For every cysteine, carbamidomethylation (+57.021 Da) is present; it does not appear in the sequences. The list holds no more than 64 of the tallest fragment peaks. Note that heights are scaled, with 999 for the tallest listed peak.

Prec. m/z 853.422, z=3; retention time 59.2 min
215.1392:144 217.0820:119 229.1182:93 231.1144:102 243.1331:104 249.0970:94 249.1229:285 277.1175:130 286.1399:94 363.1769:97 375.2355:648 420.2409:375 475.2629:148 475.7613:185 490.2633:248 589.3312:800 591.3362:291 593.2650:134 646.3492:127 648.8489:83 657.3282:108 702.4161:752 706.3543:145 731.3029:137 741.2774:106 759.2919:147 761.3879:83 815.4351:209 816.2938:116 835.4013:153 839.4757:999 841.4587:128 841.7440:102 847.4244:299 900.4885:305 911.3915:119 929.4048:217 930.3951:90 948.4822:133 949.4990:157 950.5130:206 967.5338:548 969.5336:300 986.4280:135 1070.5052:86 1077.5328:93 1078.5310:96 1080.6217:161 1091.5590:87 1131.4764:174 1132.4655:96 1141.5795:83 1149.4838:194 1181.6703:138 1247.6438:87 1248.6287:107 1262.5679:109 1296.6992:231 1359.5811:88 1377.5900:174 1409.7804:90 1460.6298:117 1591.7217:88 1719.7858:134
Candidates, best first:
  EFTDEHGLGYIDTLQHIVDSLR (99%)
PTMs: none; Chemical formula: C113H172N30O38; Calculated monoisotopic mass: 2557.2449 Da; Backbone bonds with an ion: 14 of 21; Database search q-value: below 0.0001; Protein match: Glutathionylspermidine synthase pre-ATP-grasp-like domain-containing protein (FRAAL4656, Q0RGT8); Location: 164-185; Precursor neutral mass: 2557.244 Da; Order not shown by the fragments: E1-F2, T3-H6, G7-L8, S20-R22
Labelled peaks: 375.2355 -> y3; 490.2633 -> y4; 589.3312 -> y5; 702.4161 -> y6; 839.4757 -> y7; 420.2409 -> y7^2; 967.5338 -> y8; 1080.6217 -> y9; 1181.6703 -> y10; 591.3362 -> y10^2; 1296.6992 -> y11; 648.8489 -> y11^2; 1409.7804 -> y12; 815.4351 -> y14^2; 900.4885 -> y16^2; 1141.5795 -> y20^2; 761.3879 -> y20^3; 277.1175 -> b2; 759.2919 -> b6; 929.4048 -> b8; 986.4280 -> b9; 1149.4838 -> b10; 1262.5679 -> b11; 1377.5900 -> b12; 1591.7217 -> b14; 1719.7858 -> b15; 950.5130 -> y8-NH3; 475.2629 -> y8-H2O^2; 475.7613 -> y8-NH3^2; 741.2774 -> b6-H2O; 911.3915 -> b8-H2O; 1131.4764 -> b10-H2O; 1359.5811 -> b12-H2O; 1460.6298 -> b13-H2O; 249.1229 -> a2; 731.3029 -> a6; 847.4244 -> precursor-H2O^3; 215.1392 -> internal TL; 217.0820 -> internal TD; 229.1182 -> internal ID

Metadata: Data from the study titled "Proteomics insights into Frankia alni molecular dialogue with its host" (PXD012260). The biological source of the sample is Frankia alni ACN14a. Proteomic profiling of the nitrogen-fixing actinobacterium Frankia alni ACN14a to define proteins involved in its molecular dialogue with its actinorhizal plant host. Sample details: strain: ACN14a. For digestion, trypsin was used. Tandem mass spectra were obtained on Q Exactive.